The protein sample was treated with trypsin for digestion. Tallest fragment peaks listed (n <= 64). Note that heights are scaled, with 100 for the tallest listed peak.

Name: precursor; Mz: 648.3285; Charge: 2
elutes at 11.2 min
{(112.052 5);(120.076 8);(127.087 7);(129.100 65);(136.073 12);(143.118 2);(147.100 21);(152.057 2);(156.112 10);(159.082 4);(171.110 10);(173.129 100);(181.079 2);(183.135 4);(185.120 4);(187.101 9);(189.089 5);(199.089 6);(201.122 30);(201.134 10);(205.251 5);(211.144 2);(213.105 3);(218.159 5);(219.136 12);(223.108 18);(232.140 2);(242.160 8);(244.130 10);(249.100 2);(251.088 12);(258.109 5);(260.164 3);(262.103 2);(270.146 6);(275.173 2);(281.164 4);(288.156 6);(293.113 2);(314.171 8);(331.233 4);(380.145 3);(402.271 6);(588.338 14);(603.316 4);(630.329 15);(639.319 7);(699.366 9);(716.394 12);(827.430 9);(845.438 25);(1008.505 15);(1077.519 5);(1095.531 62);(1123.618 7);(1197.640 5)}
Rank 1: TVSYEQGEALAK (0.99)
Modifications: none; Elemental formula: C56H90N14O21; Bond coverage: 7 of 11
Interpreted peaks: y3 = 331.233, y4 = 402.271, y6 = 588.338, y7 = 716.394, y8 = 845.438, y9 = 1008.505, y10 = 1095.531, b2 = 201.122, b3 = 288.156, y7-NH3 = 699.366, y8-H2O = 827.430, y10-H2O = 1077.519, b3-H2O = 270.146, a2 = 173.129, a3 = 260.164, precursor-H2O++ = 639.319, internal EQ = 258.109, internal YE = 293.113, internal EAL = 314.171, internal SYE = 380.145, imm Y = 136.073